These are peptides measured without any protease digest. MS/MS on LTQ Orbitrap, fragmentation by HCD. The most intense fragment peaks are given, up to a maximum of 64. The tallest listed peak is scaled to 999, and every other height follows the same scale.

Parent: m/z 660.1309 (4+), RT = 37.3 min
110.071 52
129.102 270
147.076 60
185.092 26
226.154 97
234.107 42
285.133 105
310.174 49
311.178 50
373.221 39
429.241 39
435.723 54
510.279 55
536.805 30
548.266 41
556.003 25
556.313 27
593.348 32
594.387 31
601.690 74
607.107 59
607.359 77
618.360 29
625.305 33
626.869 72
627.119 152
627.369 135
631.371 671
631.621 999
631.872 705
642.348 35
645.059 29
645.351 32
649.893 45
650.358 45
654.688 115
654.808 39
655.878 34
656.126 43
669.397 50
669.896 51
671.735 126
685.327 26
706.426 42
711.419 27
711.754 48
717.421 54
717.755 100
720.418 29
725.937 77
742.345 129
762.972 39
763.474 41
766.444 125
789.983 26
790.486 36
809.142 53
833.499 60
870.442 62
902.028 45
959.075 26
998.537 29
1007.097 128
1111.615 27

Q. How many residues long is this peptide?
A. Peptide length = 23 residues.

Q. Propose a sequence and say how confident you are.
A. DPKFHPLHSKIIIIKKGHAKDSQ, probability 0.99

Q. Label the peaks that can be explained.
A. y22++++ isotope (631.62), y22++++ 2nd isotope (631.87), y22++++ (631.37), y7 (742.35), y18++ (1007.10), y18+++ (671.74), y20+++ (766.44), y19+++ isotope (717.76), y21++++ isotope (607.36), y13++ (725.94), y16+++ (601.69), y8 (870.44), y15++ (833.50), y1 (147.08), y21++++ (607.11), PKFH internal (510.28), y19+++ (717.42), y8++ (435.72), y21+++ (809.14), immonium H (110.07), y12++ isotope (669.90), y12++ (669.40), y16++ (902.03), precursor-NH3++++ isotope (656.13), y2 (234.11), y5 (548.27), PKF internal (373.22), y14++ isotope (790.49), b11-NH3++ (642.35), precursor-NH3++++ (655.88), b5 (625.31), PKFHPL internal (720.42), y9 (998.54), y10 (1111.62), y10++ (556.31), a2 (185.09), y6 (685.33), y14++ (789.98), y15+++ (556.00)